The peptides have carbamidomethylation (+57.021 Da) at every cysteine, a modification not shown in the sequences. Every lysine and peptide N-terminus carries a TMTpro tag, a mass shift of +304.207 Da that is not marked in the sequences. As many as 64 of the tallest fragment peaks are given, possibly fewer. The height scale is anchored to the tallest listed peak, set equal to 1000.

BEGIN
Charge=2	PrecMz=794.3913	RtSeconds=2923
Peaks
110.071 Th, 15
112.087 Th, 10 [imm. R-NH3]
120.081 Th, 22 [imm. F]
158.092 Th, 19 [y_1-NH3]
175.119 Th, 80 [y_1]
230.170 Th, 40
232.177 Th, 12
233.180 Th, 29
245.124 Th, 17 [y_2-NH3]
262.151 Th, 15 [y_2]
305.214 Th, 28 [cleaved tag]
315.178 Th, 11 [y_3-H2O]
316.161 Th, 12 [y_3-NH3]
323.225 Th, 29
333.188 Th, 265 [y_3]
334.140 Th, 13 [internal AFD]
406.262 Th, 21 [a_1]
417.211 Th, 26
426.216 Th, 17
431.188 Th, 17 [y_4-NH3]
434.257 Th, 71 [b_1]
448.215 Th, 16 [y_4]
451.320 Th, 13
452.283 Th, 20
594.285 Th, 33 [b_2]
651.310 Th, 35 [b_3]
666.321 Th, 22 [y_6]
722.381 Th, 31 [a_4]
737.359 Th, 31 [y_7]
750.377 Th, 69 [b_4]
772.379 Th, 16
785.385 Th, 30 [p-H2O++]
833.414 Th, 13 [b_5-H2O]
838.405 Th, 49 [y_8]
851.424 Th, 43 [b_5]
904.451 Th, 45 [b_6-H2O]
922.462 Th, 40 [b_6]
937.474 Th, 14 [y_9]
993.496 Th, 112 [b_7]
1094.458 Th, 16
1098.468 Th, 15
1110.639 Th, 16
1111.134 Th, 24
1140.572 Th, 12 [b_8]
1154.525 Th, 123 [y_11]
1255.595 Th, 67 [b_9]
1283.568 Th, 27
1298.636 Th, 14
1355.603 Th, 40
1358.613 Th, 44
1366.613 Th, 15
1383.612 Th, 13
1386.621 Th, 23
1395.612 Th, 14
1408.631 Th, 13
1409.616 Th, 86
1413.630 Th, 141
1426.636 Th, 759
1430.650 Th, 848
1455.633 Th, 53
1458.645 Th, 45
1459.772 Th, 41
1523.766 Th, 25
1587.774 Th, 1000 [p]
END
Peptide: ECGVTAAFDASR, probability 0.99
Calculated mass: 1586.7683 Da
Precursor error: -0.2 ppm
Intensity explained: 49%
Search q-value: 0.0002
Species: Rattus norvegicus
Precursor neutral mass: 1586.768 Da

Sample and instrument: Sample origin: Rattus norvegicus. Recorded for this sample: material: hippocampus; time: aged (70 weeks old at start); tmt mix: ethanol gavage and water gavage rats; fraction: 17. Proteins were subjected to digestion with trypsin. Acquired on Q Exactive HF.